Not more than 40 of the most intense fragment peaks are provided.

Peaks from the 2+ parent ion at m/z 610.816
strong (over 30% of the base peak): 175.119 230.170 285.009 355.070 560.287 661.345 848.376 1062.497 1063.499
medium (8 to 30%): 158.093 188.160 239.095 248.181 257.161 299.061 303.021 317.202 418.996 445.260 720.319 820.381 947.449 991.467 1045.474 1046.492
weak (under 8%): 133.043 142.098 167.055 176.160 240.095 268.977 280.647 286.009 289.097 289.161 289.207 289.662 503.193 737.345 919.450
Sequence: [TMT6plex]-SQDC[Carbamidomethyl]QVVR 99%
Chemical formula: C46[13C]4H86N15[15N]O17S
Matched intensity: 49%
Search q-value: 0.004
Source protein: Mucin-5AC (MUC5AC, P98088)
Location: 4813-4820
Observed mass: 1219.617 Da
Cleavage: one end was not made by the enzyme
Residues the ladder does not order: none
Identified fragments: 175.119 y1 | 560.287 b3 | 661.345 y5 | 848.376 b5 | 230.170 whole tag | 947.449 b6 | 720.319 b4 | 820.381 a5 | 445.260 b2 | 317.202 b1 | 158.093 y1-17 | 257.161 y2-17 | 919.450 a6 | 289.207 a1 | 133.043 immonium C(cam) | 503.193 int(DC[Carbamidomethyl]QV)

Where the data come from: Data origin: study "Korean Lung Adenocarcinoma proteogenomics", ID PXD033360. Sampled organism(s): Homo sapiens. Sample conditions: material: lung tissue; clinical group: never-smoker lung adenocarcinoma without EGFR or ALK alteration; extract: tryptic peptides, high-pH reversed-phase fraction, global proteome; fraction: 13. Peptides were produced with trypsin as the protease. Run on Q Exactive, fragmented with HCD.